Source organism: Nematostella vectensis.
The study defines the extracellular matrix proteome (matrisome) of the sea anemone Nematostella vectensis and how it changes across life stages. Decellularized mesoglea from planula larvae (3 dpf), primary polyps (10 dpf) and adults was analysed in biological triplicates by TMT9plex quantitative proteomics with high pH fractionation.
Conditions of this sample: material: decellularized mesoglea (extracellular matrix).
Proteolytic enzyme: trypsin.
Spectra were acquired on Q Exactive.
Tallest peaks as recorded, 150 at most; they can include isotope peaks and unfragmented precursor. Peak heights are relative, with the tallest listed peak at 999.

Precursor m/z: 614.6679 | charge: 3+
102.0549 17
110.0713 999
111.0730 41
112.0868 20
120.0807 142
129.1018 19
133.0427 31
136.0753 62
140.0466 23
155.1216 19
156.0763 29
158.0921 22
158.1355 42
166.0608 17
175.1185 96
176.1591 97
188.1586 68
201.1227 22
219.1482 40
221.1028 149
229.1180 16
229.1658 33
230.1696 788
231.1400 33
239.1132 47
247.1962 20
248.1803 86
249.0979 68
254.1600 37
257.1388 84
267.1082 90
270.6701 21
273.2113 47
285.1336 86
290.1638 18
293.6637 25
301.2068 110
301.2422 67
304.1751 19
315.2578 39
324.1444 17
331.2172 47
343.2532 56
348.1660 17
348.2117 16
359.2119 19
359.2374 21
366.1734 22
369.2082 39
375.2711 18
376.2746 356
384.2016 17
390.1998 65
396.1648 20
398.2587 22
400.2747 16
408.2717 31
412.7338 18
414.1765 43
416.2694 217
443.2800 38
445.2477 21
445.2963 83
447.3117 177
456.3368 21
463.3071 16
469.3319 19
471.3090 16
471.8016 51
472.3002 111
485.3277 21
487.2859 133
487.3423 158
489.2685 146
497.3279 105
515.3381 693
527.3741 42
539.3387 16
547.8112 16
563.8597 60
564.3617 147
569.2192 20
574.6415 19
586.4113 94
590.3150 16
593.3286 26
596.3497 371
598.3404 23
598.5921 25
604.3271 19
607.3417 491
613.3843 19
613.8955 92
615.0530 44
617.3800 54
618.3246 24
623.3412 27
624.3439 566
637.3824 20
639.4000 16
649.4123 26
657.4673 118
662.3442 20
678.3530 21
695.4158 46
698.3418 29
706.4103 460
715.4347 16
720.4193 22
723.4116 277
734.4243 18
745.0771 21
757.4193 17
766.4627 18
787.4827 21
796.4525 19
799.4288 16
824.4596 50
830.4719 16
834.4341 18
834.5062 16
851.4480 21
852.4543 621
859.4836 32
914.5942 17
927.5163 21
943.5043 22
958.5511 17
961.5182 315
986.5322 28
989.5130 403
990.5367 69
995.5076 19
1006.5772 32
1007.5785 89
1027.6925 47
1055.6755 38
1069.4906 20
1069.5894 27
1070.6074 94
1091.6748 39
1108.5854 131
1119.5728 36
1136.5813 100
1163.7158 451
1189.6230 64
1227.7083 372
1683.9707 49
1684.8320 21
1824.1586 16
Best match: (tmt)-AWHVEHFVC(cam)AK(tmt) (very high)
Calculated monoisotopic mass: 1840.9812 Da; Error: +0.3 ppm; Backbone bonds with an ion: 10 of 10; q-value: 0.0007; From protein: LIM domain-containing protein (NEMVEDRAFT_v1g160257, A7RLT9); Residues: 223-233; Species: Nematostella vectensis; Neutral mass: 1840.982 Da; Order taken from the database: none
Annotated peaks:
| m/z | ion |
|---|---|
| 102.0549 | imm(E) |
| 110.0713 | imm(H) |
| 111.0730 | imm(H) isotope |
| 120.0807 | imm(F) |
| 133.0427 | imm(C(cam)) |
| 201.1227 | internal VE-CO |
| 229.1180 | internal VE |
| 230.1696 | intact tag |
| 239.1132 | internal EH-CO |
| 249.0979 | internal EH-H2O |
| 257.1388 | internal HF-CO |
| 267.1082 | internal EH |
| 273.2113 | a1 |
| 285.1336 | internal HF |
| 301.2068 | b1 |
| 304.1751 | y3 2+ |
| 324.1444 | internal WH |
| 348.1660 | internal HVE-H2O |
| 366.1734 | internal HVE |
| 376.2746 | y1 |
| 384.2016 | internal HFV |
| 396.1648 | internal EHF-H2O |
| 414.1765 | internal EHF |
| 447.3117 | y2 |
| 487.2859 | b2 |
| 590.3150 | y3-NH3 |
| 596.3497 | a3 |
| 607.3417 | y3 |
| 618.3246 | b8 2+ |
| 624.3439 | b3 |
| 678.3530 | y9 2+ |
| 695.4158 | a4 |
| 698.3418 | b9 2+ |
| 706.4103 | y4 |
| 723.4116 | b4 |
| 824.4596 | a5 |
| 852.4543 | b5 |
| 961.5182 | a6 |
| 989.5130 | b6 |
| 990.5367 | y6 |
| 1108.5854 | a7 |
| 1119.5728 | y7 |
| 1136.5813 | b7 |